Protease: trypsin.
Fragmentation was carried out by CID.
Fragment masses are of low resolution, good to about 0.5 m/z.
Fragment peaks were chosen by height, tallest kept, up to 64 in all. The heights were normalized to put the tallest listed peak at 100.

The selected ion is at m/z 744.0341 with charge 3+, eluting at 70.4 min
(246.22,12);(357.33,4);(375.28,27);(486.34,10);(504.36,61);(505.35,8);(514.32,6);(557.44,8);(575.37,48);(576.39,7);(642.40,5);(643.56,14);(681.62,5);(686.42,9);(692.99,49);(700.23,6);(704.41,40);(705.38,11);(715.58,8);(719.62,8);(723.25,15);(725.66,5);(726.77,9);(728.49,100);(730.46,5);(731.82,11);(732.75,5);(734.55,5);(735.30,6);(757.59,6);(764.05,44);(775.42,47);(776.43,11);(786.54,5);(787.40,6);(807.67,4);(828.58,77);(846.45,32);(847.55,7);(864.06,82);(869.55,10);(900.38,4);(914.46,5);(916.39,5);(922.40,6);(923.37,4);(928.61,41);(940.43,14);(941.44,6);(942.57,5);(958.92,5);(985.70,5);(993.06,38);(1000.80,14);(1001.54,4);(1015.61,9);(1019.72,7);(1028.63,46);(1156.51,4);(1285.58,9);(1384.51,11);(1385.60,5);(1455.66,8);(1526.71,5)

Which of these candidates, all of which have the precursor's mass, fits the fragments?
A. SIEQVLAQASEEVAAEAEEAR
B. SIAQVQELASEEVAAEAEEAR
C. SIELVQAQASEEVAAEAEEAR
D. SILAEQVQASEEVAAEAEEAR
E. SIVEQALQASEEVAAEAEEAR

D

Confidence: 0.99
Identified fragments: 728.49 is b14(2+), 864.06 is b17(2+), 828.58 is b16(2+), 504.36 is y4, 692.99 is b13(2+), 575.37 is y5, 775.42 is y7, 1028.63 is b20(2+), 764.05 is b15(2+), 928.61 is b18(2+), 704.41 is y6, 993.06 is b19(2+), 846.45 is y8, 375.28 is y3, 643.56 is b12(2+), 940.43 is b9, 246.22 is y2, 705.38 is y6 isotope, 776.43 is y7 isotope, 486.34 is y4-H2O or a5, 869.55 is b8, 1015.61 is y19(2+), 1285.58 is b12, 686.42 is y6-H2O, 505.35 is y4 isotope, 719.62 is b14-H2O(2+), 1455.66 is b14, 847.55 is y8 isotope, 576.39 is y5 isotope, 1019.72 is b20-H2O(2+), 514.32 is b5, 941.44 is b9 isotope, 914.46 is y17-H2O(2+), 642.40 is b6, 1526.71 is b15, 681.62 is y13(2+), 958.92 is y18(2+), 1156.51 is b11